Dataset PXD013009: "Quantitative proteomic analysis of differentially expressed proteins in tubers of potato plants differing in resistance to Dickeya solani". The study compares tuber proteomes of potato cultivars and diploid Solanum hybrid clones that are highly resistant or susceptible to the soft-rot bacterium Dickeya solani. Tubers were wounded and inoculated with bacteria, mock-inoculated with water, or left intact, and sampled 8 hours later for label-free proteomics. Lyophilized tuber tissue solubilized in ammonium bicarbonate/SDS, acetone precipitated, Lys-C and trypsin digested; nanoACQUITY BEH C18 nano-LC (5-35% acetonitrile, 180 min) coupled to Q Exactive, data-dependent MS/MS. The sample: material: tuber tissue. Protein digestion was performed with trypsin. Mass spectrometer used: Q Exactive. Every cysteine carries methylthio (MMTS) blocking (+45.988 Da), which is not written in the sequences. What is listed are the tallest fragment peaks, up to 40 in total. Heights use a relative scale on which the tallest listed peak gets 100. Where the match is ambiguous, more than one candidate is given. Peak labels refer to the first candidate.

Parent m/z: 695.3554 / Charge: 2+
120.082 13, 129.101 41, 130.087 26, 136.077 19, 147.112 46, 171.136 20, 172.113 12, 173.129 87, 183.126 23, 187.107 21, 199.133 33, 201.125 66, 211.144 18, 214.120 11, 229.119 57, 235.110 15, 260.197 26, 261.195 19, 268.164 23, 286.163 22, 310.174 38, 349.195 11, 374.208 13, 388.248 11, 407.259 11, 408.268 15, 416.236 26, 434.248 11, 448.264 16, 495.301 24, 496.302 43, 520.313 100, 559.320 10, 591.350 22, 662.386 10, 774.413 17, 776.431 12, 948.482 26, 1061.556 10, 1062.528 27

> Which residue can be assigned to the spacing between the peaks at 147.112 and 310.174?
gap=163.062; residue=tyrosine (Y); residue mass=163.063

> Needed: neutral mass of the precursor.
Evaluating 2 × (m/z − 1.00728) gives 1388.696 Da.

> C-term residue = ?
The residue is lysine (K).

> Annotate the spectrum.
129.101 -> y1-H2O+; 130.087 -> y1-NH3+; 136.077 -> imm(Y); 147.112 -> y1+; 201.125 -> a2+; 211.144 -> internal PL; 214.120 -> internal VN; 229.119 -> b2+; 310.174 -> y2+; 374.208 -> internal PLY; 520.313 -> y4+; 591.350 -> y5+; 662.386 -> y6+; 776.431 -> y7+; 948.482 -> y9+; 1062.528 -> y10+

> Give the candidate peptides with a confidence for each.
IDVNGDNAAPLYK (confidence 99%)

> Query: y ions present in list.
y1, y2, y4, y5, y6, y7, y9 and y10.